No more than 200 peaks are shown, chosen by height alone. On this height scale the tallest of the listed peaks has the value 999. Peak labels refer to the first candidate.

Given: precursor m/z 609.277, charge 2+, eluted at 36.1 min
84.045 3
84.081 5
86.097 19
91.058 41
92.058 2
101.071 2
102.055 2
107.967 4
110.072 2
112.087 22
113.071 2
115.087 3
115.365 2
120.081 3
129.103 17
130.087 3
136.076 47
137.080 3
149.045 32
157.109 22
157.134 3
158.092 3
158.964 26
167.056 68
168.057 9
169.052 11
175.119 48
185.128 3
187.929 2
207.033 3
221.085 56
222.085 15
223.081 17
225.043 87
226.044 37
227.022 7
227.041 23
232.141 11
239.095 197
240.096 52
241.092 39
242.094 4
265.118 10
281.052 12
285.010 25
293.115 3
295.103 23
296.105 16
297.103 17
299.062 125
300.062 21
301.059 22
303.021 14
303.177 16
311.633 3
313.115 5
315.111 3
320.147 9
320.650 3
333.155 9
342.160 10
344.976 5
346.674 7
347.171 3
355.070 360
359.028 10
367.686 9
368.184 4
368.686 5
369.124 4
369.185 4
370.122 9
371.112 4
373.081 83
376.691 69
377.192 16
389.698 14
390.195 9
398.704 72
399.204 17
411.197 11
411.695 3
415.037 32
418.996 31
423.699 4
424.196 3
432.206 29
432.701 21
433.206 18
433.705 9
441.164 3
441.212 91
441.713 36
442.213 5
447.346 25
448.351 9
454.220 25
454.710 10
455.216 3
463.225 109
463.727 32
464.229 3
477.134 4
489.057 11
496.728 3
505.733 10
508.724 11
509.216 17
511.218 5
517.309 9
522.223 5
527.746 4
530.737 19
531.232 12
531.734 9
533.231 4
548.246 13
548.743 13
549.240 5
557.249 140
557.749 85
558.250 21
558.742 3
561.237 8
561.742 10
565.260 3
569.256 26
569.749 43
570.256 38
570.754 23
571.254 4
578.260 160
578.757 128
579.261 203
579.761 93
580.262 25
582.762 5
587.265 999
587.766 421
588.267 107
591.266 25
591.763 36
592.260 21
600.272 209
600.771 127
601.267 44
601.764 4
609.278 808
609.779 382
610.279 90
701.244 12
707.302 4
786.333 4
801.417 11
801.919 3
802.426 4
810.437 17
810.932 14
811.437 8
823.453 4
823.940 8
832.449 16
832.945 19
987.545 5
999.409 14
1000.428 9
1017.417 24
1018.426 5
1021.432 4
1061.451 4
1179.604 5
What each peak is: 84.045: immonium E-H2O; 86.097: immonium L/I; 101.071: immonium Q; 102.055: immonium E; 112.087: immonium R-NH3; 136.076: immonium Y; 137.080: immonium Y isotope; 157.109: y1-H2O; 158.092: y1-NH3; 175.119: y1; 232.141: y2; 265.118: a2; 293.115: b2; 303.177: y3; 454.220: y8-H2O++; 454.710: y8-NH3++; 455.216: y8-NH3++ isotope; 463.225: y8++; 463.727: y8++ isotope; 464.229: y8++ 2nd isotope; 517.309: y5; 527.746: y9++; 600.272: precursor-H2O++; 600.771: precursor-H2O++ isotope; 601.267: precursor-H2O++ 2nd isotope; 601.764: precursor-H2O++ 3rd isotope; 609.278: precursor++; 609.779: precursor++ isotope; 610.279: precursor++ 2nd isotope; 701.244: b5
Possible identities:
  YEELQITAGR, carrying a calcium ion in place of two protons (+37.947 Da) at an undetermined site | tentative

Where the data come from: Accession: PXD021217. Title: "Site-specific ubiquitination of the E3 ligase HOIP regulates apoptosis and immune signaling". Organism(s): Homo sapiens. Sample conditions: strain: HEK293T; material: cells; extract: GST-linear TUBE pulldown, in-gel tryptic digest. Enzyme used for proteolysis: trypsin. Acquired on Q Exactive with HCD.